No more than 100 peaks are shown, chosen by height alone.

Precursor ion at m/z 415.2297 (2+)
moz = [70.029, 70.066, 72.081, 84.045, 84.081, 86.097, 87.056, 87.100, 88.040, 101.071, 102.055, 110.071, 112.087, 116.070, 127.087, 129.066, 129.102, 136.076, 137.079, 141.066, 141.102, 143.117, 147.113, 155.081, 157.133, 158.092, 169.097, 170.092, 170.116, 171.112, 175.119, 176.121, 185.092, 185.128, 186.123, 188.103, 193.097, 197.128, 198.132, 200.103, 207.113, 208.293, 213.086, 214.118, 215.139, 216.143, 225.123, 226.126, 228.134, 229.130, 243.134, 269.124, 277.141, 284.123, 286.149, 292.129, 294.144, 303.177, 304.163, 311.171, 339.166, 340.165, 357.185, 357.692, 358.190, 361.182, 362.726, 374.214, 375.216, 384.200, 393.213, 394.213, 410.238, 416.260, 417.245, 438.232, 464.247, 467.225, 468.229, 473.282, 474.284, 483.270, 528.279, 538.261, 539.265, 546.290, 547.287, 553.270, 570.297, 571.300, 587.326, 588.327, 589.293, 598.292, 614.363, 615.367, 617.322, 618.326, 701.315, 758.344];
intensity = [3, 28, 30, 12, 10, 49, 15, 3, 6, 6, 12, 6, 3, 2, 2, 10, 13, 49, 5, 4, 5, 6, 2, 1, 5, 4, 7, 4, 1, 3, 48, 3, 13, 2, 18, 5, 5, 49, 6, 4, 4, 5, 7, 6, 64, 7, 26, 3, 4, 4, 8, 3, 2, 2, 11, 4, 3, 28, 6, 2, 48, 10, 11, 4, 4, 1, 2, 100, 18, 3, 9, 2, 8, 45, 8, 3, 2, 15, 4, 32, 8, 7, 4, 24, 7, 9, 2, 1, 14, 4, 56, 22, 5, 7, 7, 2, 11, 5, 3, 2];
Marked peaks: imm(V) (72.081); imm(E-H2O) (84.045); imm(L/I) (86.097); imm(N) (87.056); imm(L/I) M+1 (87.100); imm(Q) (101.071); a(1) (102.055); imm(R-NH3) (112.087); internal VA-CO (143.117); y(1)-NH3 (158.092); internal VA (171.112); y(1) (175.119); y(1) M+1 (176.121); internal NV-CO (186.123); internal AQ (200.103); internal NV (214.118); a(2) (215.139); a(2) M+1 (216.143); b(2)-H2O (225.123); b(2)-H2O M+1 (226.126); internal LN (228.134); b(2) (243.134); y(2)-NH3 (286.149); y(2) (303.177); b(3)-H2O (339.166); y(3)-NH3 (357.185); y(3)-NH3 M+1 (358.190); y(3) (374.214); y(3) M+1 (375.216); b(4)-H2O (438.232); y(4) (473.282); y(4) M+1 (474.284); y(5)-NH3 (570.297); y(5)-NH3 M+1 (571.300); y(5) (587.326); y(5) M+1 (588.327)
Candidate peptides:
1. ELNVAQR (firm, 99%)
Precursor error: -0.6 ppm; Intensity explained: 59%; Backbone bonds with an ion: 5 of 6; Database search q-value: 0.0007; Protein's organism: Amycolatopsis mediterranei
Looks chimeric with: AGYAYER (2+), giving b(2) (129.066); b(3) (292.129); y(2) (304.163); y(3) (467.225); y(4) (538.261); y(6) (758.344)

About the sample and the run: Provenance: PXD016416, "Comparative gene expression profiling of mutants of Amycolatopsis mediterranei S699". Source species: Amycolatopsis mediterranei S699. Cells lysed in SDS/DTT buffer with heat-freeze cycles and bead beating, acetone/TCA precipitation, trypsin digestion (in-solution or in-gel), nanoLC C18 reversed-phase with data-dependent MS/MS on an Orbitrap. The sample: material: cells. The protein sample was treated with trypsin for digestion. The experiment used Q Exactive as its mass spectrometer.